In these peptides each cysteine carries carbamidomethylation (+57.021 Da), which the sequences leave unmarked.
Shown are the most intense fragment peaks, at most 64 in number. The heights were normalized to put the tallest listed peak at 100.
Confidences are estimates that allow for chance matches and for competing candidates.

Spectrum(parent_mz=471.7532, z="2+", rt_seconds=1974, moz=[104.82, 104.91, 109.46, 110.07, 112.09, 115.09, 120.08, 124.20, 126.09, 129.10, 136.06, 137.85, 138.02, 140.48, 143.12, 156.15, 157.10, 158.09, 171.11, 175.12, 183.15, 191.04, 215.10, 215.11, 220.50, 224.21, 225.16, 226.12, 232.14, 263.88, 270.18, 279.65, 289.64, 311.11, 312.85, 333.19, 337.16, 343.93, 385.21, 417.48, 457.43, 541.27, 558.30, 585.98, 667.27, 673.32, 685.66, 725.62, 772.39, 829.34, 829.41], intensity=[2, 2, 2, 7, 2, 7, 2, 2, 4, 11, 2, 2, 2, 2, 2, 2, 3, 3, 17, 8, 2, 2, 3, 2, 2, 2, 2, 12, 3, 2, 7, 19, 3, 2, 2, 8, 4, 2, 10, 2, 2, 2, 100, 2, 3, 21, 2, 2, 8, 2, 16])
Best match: LGVDPQTGR [0.99]
Precursor mass error: -1.3 ppm
Bond coverage: 7 of 8
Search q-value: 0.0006
Protein: Bm7154, isoform b (Bma-clp-1.2, A0A0K0JR49)
Position in protein: 113-121
Taxon: Brugia malayi
Precursor neutral mass: 941.492 Da
Termini: one end was not made by the enzyme
Residues whose order the peaks leave open: P5-Q6
Peak assignments:
112.09 → immonium R-NH3
129.10 → internal GV-CO
143.12 → a2
157.10 → internal GV
158.09 → y1-NH3
171.11 → b2
175.12 → y1
215.10 → internal VD
215.11 → y2-NH3
226.12 → internal PQ
232.14 → y2
270.18 → b3
279.65 → y5(2+)
333.19 → y3
337.16 → y6(2+)
385.21 → b4
541.27 → y5-NH3
558.30 → y5
673.32 → y6
772.39 → y7
829.41 → y8

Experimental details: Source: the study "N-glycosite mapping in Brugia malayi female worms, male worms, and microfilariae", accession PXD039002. Sample species: Brugia malayi. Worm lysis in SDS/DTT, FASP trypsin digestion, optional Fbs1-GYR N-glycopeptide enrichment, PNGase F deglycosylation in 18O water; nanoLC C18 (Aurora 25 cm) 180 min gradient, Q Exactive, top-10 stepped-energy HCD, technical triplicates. The sample: material: whole worms; time: adult female; treatment: PNGase F deglycosylation in 18O water; extract: total tryptic peptides (no enrichment). Proteins were cut into peptides with trypsin. For these measurements the instrument was Q Exactive and fragmentation was done by HCD.